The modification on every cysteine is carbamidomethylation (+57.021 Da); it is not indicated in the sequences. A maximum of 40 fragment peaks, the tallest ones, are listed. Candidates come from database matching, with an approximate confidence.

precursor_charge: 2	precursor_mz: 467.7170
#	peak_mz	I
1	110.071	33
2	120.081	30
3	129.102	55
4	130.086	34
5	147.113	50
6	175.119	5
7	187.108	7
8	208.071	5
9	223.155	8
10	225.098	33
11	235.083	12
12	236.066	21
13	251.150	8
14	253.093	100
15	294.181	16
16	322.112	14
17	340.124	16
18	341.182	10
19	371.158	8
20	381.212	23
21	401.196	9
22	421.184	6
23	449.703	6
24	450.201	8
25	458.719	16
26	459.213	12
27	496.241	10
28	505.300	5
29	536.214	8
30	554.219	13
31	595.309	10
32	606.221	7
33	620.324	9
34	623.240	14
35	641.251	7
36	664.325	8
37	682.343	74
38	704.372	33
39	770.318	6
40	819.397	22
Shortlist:
1) DHSVDSFK | almost certain
Calculated monoisotopic mass: 933.4192 Da
Cleavages seen: 7 of 7
Matched peaks: 147.113 (y1); 294.181 (y2); 381.212 (y3); 496.241 (y4); 595.309 (y5); 682.343 (y6); 819.397 (y7); 253.093 (b2); 340.124 (b3); 554.219 (b5); 641.251 (b6); 129.102 (y1-H2O); 130.086 (y1-NH3); 664.325 (y6-H2O); 401.196 (y7-H2O(2+)); 235.083 (b2-H2O); 322.112 (b3-H2O); 421.184 (b4-H2O); 536.214 (b5-H2O); 623.240 (b6-H2O); 770.318 (b7-H2O); 225.098 (a2); 187.108 (internal SV); 110.071 (Imm-H); 120.081 (Imm-F)

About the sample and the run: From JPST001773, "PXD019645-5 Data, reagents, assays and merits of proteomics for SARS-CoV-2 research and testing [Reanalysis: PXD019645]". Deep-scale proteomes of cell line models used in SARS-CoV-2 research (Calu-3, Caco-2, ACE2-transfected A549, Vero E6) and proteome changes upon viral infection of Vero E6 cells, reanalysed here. The digestion used trypsin. The instrument in this experiment was Orbitrap Fusion Lumos.